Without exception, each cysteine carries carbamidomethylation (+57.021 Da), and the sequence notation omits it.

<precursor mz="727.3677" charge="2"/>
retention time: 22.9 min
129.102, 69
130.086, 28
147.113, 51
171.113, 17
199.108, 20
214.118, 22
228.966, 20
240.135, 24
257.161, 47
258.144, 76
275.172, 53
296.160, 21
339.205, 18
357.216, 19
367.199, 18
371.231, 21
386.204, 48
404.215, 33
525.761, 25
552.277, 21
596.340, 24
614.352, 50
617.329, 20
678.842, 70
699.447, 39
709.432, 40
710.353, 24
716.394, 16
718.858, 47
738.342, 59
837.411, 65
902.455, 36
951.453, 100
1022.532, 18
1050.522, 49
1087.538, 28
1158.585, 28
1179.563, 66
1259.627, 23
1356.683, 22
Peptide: PPTAGQGEVNVEQK, 0.99
Formula: C61H100N18O23 | Neutral mass: 1452.721 Da | Residues whose order the peaks leave open: G5-Q6, G7-E8
Marked peaks: 951.453 b10, 258.144 y2-NH3, 678.842 y13^2, 129.102 y1-H2O, 1179.563 b12, 837.411 b9, 738.342 b8, 275.172 y2, 147.113 y1, 1050.522 b11, 386.204 y3-H2O, 718.858 prec-NH3^2, 257.161 y2-H2O, 902.455 y8, 404.215 y3, 1158.585 y11, 1087.538 y10, 130.086 y1-NH3, 1259.627 y12, 214.118 int. VN, 1356.683 y13, 552.277 b6, 296.160 b3, 617.329 y5, 199.108 int. PT, 339.205 a4, 1022.532 a11, 367.199 b4, 171.113 int. PT-CO, 716.394 y6

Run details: Sample conditions: organism: Metallosphaera javensis; material: whole cells; treatment: none (host monoculture). Proteins were subjected to digestion with trypsin. Instrument and fragmentation method: Orbitrap Exploris 480, HCD.